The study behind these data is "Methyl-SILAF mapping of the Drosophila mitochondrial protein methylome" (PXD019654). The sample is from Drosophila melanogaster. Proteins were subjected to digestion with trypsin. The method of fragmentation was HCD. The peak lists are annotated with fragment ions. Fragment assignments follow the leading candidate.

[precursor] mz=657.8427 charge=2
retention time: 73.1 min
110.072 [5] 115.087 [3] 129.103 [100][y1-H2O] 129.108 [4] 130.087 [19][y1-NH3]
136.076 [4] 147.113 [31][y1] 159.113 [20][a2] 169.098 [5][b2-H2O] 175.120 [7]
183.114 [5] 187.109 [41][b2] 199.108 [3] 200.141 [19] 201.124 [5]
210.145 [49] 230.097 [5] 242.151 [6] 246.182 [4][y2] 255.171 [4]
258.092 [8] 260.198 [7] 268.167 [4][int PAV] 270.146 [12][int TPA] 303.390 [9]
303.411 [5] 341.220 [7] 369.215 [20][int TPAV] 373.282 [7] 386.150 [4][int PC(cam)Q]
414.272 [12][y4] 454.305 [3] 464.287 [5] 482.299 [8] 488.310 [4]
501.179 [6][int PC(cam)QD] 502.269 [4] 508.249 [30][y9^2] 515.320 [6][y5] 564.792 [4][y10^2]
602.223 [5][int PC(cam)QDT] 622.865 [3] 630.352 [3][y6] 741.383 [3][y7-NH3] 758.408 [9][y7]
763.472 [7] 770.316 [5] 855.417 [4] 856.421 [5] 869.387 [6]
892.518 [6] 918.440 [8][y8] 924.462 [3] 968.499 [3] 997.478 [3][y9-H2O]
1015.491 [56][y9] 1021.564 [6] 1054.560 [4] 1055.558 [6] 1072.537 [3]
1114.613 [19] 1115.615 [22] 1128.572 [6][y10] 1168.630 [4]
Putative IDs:
1. SVIPC(cam)QDTPAVK, very strong
Molecular formula: C56H95N15O19S
Monoisotopic mass: 1313.6649 Da
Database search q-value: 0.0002
Observed mass: 1313.671 Da
Order taken from the database: S1-V2, P9-A10